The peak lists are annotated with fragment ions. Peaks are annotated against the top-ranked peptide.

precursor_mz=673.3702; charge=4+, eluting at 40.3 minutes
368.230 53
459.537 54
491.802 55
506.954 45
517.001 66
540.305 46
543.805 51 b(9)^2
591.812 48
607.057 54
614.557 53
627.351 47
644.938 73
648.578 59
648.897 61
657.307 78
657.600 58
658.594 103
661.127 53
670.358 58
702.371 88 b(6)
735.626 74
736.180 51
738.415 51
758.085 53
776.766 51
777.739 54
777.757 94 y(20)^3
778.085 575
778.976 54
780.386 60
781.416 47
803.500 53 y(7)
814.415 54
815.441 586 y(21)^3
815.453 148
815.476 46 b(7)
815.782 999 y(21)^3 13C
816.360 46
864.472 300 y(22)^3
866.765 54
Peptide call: VFLENVIRDAVTYTEHAKRKTVT, probability 0.90
Modifications: none; Elemental formula: C120H196N34O36; Explained intensity: 48%; Cleavages seen: 7 of 22; Neutral mass: 2689.452 Da

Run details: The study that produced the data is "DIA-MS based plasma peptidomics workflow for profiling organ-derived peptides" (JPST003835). Derived from Mus musculus. Sample conditions: material: liver; extract: endogenous peptide extract. Enzyme: none (no digestion step). Data were collected on timsTOF HT.